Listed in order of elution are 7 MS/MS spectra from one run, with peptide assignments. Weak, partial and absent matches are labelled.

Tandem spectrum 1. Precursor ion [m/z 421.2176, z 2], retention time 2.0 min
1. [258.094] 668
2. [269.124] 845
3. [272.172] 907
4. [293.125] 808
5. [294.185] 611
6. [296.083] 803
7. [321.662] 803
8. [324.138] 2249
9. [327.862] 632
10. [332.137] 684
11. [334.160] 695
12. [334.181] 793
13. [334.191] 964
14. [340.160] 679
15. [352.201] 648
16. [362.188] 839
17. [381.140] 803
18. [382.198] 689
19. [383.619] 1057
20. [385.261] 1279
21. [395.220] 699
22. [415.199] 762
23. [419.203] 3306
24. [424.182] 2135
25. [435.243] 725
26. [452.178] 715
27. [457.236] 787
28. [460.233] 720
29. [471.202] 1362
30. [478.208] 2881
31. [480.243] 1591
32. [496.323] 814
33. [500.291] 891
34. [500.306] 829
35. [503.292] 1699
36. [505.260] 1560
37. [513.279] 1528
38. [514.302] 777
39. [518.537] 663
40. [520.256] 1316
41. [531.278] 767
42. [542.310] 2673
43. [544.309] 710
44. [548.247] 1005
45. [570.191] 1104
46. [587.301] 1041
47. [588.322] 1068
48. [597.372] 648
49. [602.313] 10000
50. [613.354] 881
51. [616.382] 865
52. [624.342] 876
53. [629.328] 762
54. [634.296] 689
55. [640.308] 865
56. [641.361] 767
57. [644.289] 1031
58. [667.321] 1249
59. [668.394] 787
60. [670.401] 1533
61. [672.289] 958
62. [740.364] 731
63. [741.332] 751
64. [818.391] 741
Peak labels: -
Putative peptide: not identified

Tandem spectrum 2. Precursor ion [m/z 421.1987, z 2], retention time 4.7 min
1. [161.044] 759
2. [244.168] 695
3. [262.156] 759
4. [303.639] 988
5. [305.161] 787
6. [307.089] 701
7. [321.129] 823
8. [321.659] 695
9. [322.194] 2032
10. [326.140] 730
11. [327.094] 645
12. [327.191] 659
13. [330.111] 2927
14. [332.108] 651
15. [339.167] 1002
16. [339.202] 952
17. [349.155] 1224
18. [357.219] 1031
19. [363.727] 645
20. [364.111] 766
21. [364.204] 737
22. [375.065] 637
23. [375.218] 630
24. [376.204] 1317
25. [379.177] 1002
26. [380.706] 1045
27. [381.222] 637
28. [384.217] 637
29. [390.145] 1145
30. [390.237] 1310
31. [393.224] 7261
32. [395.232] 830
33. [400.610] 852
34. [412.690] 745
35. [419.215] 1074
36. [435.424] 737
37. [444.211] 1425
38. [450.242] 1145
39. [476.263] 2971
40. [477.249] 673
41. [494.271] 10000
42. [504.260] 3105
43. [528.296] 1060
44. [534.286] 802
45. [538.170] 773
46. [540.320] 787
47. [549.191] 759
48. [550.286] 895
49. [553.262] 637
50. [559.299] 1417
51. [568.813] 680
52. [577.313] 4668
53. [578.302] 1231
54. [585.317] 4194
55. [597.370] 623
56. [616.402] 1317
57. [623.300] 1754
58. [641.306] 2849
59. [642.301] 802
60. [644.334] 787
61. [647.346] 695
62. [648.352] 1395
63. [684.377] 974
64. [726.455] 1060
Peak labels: 322.194 (y(2) +FR) | 393.224 (y(3) +A) | 494.271 (y(4) +T) | 641.306 (y(5) +M(ox)) | 305.161 (y(2)-NH3) | 376.204 (y(3)-NH3) | 476.263 (y(4)-H2O) | 477.249 (y(4)-NH3) | 577.313 (y(5)-CH4SO) | 623.300 (y(5)-H2O) | 330.111 (b(3)-H2O) | 412.690 (precursor-NH3(2+))
Putative peptide: EAM(ox)TAFR (prob. 0.99)
Modifications: oxidation on M3; Mass error: +3.4 ppm; Bonds covered: 4 of 6; Protein match: Delta-aminolevulinic acid dehydratase (ALAD, P13716); Location: 302-308; Species: Homo sapiens; Specificity: one end was not made by the enzyme

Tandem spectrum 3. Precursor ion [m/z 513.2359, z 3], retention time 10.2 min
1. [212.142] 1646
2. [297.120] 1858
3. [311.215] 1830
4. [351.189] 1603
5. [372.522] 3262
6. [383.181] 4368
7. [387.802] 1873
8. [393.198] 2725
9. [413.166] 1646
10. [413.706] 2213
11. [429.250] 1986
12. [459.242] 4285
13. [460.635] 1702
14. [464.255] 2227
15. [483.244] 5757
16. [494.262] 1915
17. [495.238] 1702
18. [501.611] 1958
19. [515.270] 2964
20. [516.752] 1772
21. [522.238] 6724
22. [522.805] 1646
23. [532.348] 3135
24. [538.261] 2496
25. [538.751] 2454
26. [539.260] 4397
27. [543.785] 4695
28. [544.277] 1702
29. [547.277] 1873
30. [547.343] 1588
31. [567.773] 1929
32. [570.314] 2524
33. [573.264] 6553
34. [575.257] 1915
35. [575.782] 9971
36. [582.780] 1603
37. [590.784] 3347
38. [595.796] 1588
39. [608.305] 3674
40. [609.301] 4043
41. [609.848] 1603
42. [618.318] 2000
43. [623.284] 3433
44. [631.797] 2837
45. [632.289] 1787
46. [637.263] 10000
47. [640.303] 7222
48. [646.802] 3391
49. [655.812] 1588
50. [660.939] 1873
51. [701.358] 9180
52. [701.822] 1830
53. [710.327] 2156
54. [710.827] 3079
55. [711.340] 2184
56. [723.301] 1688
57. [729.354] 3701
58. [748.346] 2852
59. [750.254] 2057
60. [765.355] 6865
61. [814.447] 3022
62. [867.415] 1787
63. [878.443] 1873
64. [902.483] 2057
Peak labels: 393.198 (y(3) +M(ox)AR) | 522.238 (y(4) +E) | 637.263 (y(5) +D) | 765.355 (y(6) +K) | 383.181 (y(6)(2+)) | 878.443 (y(7) +L) | 483.244 (y(8)(2+) +S) | 547.277 (y(9)(2+) +Q) | 575.782 (y(10)(2+) +G) | 640.303 (y(11)(2+) +E) | 573.264 (y(5)-CH4SO) | 701.358 (y(6)-CH4SO) | 814.447 (y(7)-CH4SO) | 515.270 (y(9)-CH4SO(2+)) | 538.261 (y(9)-H2O(2+)) | 538.751 (y(9)-NH3(2+)) | 543.785 (y(10)-CH4SO(2+)) | 608.305 (y(11)-CH4SO(2+)) | 631.797 (y(11)-NH3(2+))
Putative peptide: EEEGQSLKDEM(ox)AR (prob. 0.99)
Modifications: oxidation on M11; Mass error: +8.6 ppm; Bonds covered: 9 of 12; Protein match: Glial fibrillary acidic protein (GFAP, P14136); Location: 332-344; Species: Homo sapiens; Specificity: one end was not made by the enzyme

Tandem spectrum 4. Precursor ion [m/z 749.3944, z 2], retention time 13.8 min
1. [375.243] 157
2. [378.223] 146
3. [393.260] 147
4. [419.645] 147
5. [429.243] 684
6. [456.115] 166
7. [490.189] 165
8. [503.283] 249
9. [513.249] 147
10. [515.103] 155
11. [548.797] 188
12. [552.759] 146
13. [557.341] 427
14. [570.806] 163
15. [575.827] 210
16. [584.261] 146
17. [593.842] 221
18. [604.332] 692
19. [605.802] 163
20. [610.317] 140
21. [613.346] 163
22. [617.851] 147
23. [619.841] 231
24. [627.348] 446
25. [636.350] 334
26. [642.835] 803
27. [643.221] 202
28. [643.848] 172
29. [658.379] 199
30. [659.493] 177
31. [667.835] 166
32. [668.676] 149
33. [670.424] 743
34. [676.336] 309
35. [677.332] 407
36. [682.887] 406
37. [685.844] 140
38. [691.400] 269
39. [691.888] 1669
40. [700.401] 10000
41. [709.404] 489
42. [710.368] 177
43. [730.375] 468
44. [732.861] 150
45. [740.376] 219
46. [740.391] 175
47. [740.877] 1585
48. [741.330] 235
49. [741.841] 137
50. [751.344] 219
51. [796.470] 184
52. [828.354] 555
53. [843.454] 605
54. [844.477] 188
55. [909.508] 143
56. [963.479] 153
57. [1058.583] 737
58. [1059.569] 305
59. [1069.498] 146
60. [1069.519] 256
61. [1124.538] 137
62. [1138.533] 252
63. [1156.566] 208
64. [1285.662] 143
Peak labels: 503.283 (y(4)) | 604.332 (y(5) +T) | 828.354 (y(7) +GS(ph)) | 1069.519 (y(9) +KI) | 1156.566 (y(10) +S) | 642.835 (y(11)(2+) +K) | 429.243 (b(4)) | 557.341 (b(5) +K) | 670.424 (b(6) +I) | 1124.538 (b(10)) | 676.336 (b(12)(2+) +NL) | 730.375 (y(7)-H3PO4) | 843.454 (y(8)-H3PO4) | 1058.583 (y(10)-H3PO4) | 593.842 (y(11)-H3PO4(2+)) | 796.470 (b(8)-H3PO4) | 570.806 (b(11)-H3PO4(2+)) | 627.348 (b(12)-H3PO4(2+)) | 700.401 (precursor-H3PO4(2+)) | 740.376 (precursor-H2O(2+)) | 740.877 (precursor-NH3(2+))
Putative peptide: NVKSKIGS(ph)TENLK (prob. 0.95)
Modifications: phosphorylation on S8; Mass error: +9.5 ppm; Bonds covered: 9 of 12; Protein match: Microtubule-associated protein tau (MAPT, P10636); Location: 572-584; Species: Homo sapiens

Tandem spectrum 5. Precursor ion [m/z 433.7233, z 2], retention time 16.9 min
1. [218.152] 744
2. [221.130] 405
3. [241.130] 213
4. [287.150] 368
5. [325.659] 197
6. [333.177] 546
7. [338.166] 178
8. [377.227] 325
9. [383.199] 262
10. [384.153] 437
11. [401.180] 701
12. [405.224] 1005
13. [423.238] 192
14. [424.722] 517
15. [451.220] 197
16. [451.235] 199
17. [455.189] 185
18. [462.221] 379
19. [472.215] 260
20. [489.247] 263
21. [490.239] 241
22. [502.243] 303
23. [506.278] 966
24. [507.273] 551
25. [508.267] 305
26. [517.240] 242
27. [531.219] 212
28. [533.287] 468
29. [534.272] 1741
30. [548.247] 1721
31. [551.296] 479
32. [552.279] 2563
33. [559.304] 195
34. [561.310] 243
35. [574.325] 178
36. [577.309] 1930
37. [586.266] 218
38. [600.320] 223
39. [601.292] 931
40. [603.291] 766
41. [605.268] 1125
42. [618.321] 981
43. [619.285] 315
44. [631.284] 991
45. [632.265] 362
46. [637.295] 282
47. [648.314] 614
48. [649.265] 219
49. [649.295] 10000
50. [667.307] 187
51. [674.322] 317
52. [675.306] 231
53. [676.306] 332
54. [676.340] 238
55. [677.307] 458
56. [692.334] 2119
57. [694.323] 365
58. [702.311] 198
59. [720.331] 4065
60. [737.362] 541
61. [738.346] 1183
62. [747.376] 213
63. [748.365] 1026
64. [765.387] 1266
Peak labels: 218.152 (y(2) +AK) | 333.177 (y(3) +D) | 462.221 (y(4) +E) | 405.224 (b(3) +RFT) | 534.272 (b(4) +E) | 649.295 (b(5) +D) | 720.331 (b(6) +A) | 692.334 (y(6)-H2O) | 287.150 (b(2)-NH3) | 517.240 (b(4)-NH3) | 631.284 (b(5)-H2O) | 632.265 (b(5)-NH3) | 377.227 (a(3)) | 424.722 (precursor-H2O(2+))
Putative peptide: RFTEDAK (prob. 0.85)
Modifications: none; Mass error: +3.1 ppm; Bonds covered: 4 of 6; Protein match: Alpha-1-antichymotrypsin (SERPINA3, P01011); Location: 152-158; Species: Homo sapiens; Specificity: one end was not made by the enzyme

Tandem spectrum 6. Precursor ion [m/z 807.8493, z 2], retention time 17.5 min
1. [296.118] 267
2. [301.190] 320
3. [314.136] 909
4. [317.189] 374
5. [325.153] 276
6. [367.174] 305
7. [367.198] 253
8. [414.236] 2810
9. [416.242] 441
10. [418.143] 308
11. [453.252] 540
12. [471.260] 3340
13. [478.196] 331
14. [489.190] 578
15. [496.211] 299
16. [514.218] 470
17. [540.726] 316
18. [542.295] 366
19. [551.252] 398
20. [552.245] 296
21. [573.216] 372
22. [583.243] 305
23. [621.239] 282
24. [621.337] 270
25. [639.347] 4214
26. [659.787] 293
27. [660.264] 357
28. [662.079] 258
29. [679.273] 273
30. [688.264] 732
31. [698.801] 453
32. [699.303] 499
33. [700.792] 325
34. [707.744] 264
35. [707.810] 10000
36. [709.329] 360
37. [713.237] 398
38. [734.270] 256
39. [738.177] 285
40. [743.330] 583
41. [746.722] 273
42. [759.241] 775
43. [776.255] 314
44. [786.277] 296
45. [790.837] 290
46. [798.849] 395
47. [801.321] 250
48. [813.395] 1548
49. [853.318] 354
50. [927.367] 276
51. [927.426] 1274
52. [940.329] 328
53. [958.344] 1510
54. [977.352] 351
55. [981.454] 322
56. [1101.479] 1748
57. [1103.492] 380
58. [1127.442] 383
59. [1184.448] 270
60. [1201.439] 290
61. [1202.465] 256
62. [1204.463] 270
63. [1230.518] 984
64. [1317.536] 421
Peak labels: 414.236 (y(4)) | 471.260 (y(5) +G) | 542.295 (y(6) +A) | 639.347 (y(7) +P) | 813.395 (y(8) +C(pam)) | 927.426 (y(9) +N) | 1101.479 (y(10) +C(pam)) | 551.252 (y(10)(2+)) | 1230.518 (y(11) +E) | 1317.536 (y(12) +S) | 707.810 (y(13)(2+) +P) | 743.330 (y(14)(2+) +A) | 514.218 (b(5)) | 688.264 (b(6) +C(pam)) | 1201.439 (b(11)) | 698.801 (y(13)-H2O(2+)) | 699.303 (y(13)-NH3(2+)) | 496.211 (b(5)-H2O) | 958.344 (b(8)-H2O) | 1184.448 (b(11)-NH3) | 660.264 (a(6)) | 798.849 (precursor-H2O(2+)) | 314.136 (internal-PSE) | 325.153 (internal-GPP(ox)G) | 418.143 (internal-EC(pam)N)
Putative peptide: EAPSEC(pam)NC(pam)PAGPP(ox)GK (prob. 0.65); or EAPSEC(pam)NC(pam)PAGP(ox)PGK (prob. 0.10)

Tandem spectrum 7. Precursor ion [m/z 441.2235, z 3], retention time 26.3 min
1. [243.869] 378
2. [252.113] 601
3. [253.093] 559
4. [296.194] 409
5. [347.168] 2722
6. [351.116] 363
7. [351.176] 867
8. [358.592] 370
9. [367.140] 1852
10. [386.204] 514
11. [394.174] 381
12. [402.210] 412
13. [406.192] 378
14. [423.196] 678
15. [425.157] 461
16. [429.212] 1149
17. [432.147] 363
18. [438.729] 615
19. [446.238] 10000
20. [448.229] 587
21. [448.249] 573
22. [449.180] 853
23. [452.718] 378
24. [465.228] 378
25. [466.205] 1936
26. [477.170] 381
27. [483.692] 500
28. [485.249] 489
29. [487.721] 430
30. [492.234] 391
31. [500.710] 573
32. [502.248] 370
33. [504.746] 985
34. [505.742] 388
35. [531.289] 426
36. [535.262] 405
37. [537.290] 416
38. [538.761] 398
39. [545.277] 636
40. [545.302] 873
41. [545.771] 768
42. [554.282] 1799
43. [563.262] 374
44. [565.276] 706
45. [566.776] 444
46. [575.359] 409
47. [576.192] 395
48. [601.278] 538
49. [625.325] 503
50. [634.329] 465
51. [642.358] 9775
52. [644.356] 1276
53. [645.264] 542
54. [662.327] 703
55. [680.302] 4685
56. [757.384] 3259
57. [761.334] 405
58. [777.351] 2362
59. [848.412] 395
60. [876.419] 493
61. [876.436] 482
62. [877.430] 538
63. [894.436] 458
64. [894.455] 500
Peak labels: 347.168 (y(3) +GDR) | 446.238 (y(4) +V) | 545.302 (y(5) +V) | 642.358 (y(6) +P) | 757.384 (y(7) +D) | 894.436 (y(8) +H) | 504.746 (y(9)(2+) +N) | 554.282 (y(10)(2+) +V) | 565.276 (b(5)) | 680.302 (b(6) +D) | 777.351 (b(7) +P) | 876.419 (b(8) +V) | 429.212 (y(4)-NH3) | 625.325 (y(6)-NH3) | 876.436 (y(8)-H2O) | 877.430 (y(8)-NH3) | 545.277 (y(10)-H2O(2+)) | 545.771 (y(10)-NH3(2+)) | 253.093 (internal-HD) | 351.176 (internal-VNH) | 466.205 (internal-VNHD)
Putative peptide: DVVNHDPVVGDR (prob. 0.99)
Modifications: none; Mass error: +4.9 ppm; Bonds covered: 8 of 11; Specificity: one end was not made by the enzyme

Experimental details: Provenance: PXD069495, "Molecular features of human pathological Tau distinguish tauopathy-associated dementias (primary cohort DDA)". The sample is from Homo sapiens. Proteolysis: trypsin. Recorded on timsTOF Pro.